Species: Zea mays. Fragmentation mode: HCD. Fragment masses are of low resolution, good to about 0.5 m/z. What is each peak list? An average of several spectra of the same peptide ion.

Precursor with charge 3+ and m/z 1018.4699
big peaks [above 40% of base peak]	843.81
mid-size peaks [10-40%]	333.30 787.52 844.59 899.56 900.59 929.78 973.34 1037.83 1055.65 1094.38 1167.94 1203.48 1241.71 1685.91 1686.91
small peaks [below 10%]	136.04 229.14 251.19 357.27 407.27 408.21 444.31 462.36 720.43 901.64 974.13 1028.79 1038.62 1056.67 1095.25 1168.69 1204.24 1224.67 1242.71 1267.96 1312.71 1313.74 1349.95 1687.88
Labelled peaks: 333.30 (y2 +WK); 462.36 (y3 +E); 899.56 (y7); 1055.65 (y8 +R); 1241.71 (y9 +W); 1312.71 (y10 +A); 1685.91 (y13 +PEF); 843.81 (y13^2+); 929.78 (y15^2+ +GD); 973.34 (y16^2+ +S); 1037.83 (y17^2+ +E); 1094.38 (y18^2+ +L); 1167.94 (y19^2+ +F); 1203.48 (y20^2+ +A); 1267.96 (y21^2+ +E); 357.27 (b4); 720.43 (b7 +YEA); 444.31 (y3-H2O); 1224.67 (y9-NH3); 1028.79 (y17-H2O^2+); 1168.69 (a11); 136.04 (imm. Y); 900.59 (y7 isotope); 1056.67 (y8 isotope); 1242.71 (y9 isotope); 1313.74 (y10 isotope); 1686.91 (y13 isotope)
Call: GAIDYEAFLESGDPEFAWRPPQDEWK
Estimated confidence: 99%
Other contenders: nothing close
Modifications: none | Elemental formula: C141H193N33O44 | Calculated monoisotopic mass: 3052.3879 Da | Matched intensity: 80%